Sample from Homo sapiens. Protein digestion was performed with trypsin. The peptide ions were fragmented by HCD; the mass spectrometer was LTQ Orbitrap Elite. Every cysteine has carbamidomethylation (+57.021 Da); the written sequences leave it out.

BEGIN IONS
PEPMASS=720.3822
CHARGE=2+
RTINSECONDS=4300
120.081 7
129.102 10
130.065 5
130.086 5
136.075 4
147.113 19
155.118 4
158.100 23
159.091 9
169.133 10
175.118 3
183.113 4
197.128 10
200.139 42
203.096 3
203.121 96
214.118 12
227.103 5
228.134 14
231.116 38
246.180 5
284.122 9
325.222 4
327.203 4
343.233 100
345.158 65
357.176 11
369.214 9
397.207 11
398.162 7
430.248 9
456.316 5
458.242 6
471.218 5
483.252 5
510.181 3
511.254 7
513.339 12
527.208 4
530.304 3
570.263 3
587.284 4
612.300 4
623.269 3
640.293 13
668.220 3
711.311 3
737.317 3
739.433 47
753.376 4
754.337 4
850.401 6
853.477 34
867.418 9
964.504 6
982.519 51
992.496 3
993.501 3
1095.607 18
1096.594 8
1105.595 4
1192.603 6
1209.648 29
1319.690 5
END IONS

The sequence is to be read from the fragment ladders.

A precursor at m/z 720.3822 with charge 2+ means a neutral mass of 1438.750 Da.

y series, C-terminal end first, starting from the mass of water plus a proton (19.018):
y1 147.113: +128.095 = K
y2 246.180: +99.067 = V
y3 343.233: +97.053 = P
y4 456.316: +113.083 = L/I
y5 513.339: +57.023 = G
y7 739.433: +226.094 = a gap that could be E + P
y8 853.477: +114.044 = N
y9 982.519: +129.042 = E
y10 1095.607: +113.088 = L/I
y11 1209.648: +114.041 = N
What is left from the last y ion to MH+: 230.11 = a gap that could be E + T, or M + V

b ions in order from the N-terminus, measured from a proton (1.007):
b2 231.116: +230.109 = a gap that could be E + T, or M + V
b3 345.158: +114.042 = N
b4 458.242: +113.084 = L/I
b5 587.284: +129.042 = E

So far the sequence reads [gap 230.109]NLEN[gap 226.094]GLPVK, with masses in place of the unread parts. Read L as L or I.

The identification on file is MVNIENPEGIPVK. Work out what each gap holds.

230.109: MV, 230.109 by calculation
226.094: PE, 226.095 by calculation
Total: 1438.749 Da calculated, 1438.750 Da from the precursor.

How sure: very high
Labelled peaks:
ion	m/z
y1 +K	147.113
y2 +V	246.180
y3 +P	343.233
y4 +I	456.316
y5 +G	513.339
y7 +PE	739.433
y8 +N	853.477
y9 +E	982.519
y10 +I	1095.607
y11 +N	1209.648
b2 +MV	231.116
b3 +N	345.158
b4 +I	458.242
b5 +E	587.284
y1-18	129.102
y1-17	130.086
y3-18	325.222
y9-18	964.504
y9-17(2+)	483.252
b5-17	570.263
a2	203.121
a4	430.248
internal PV-28	169.133
internal PV	197.128
internal NI-28	200.139
internal VN	214.118
internal PE	227.103
internal NI	228.134
internal PEG	284.122
internal VNI	327.203
internal NIE	357.176
internal PEGI	397.207
internal NIEN	471.218